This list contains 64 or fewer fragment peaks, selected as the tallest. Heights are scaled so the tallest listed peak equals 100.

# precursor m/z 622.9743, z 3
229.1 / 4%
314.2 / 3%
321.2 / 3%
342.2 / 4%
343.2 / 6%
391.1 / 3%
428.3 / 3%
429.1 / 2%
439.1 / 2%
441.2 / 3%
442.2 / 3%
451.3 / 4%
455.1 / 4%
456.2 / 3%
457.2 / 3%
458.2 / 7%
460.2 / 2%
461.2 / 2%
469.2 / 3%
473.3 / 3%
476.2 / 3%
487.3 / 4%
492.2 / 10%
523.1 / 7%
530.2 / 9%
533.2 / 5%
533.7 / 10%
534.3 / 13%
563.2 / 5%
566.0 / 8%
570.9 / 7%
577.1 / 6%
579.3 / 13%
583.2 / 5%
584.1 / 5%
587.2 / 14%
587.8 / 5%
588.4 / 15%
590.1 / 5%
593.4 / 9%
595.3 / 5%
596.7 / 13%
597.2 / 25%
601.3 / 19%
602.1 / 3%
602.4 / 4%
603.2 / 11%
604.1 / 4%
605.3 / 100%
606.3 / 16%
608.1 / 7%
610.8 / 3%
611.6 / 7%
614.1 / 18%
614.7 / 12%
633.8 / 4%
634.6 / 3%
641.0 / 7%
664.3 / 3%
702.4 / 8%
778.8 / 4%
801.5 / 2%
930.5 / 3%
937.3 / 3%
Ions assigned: 601.3 = y5 | 533.7 = b6^2 | 593.4 = y10-H2O^2 | 702.4 = y6 | 602.1 = y5+i | 664.3 = b3 | 937.3 = b5 | 930.5 = y8 | 801.5 = y7
Best match: [TMTpro]-DDEC[Carbamidomethyl]IEVTPETVR
Confidence: probable, 90%
Formula: C71[13C]7H128N18[15N]2O30S
Calculated monoisotopic mass: 1865.9001 Da
Mass error: +0.5 ppm
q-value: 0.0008
Source protein: Large ribosomal subunit assembly factor BipA (bipA, A0A291QF95)
Residues: 591-603

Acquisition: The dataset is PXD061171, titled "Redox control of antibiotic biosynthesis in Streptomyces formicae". The sample was obtained from Streptomyces formicae. Recorded for this sample: material: whole-cell biomass; medium: SFM agar; time: 5 days growth. Protease: trypsin. Which instrument and fragmentation? Orbitrap Eclipse and CID. Expect fragment mass errors of up to 0.5 m/z.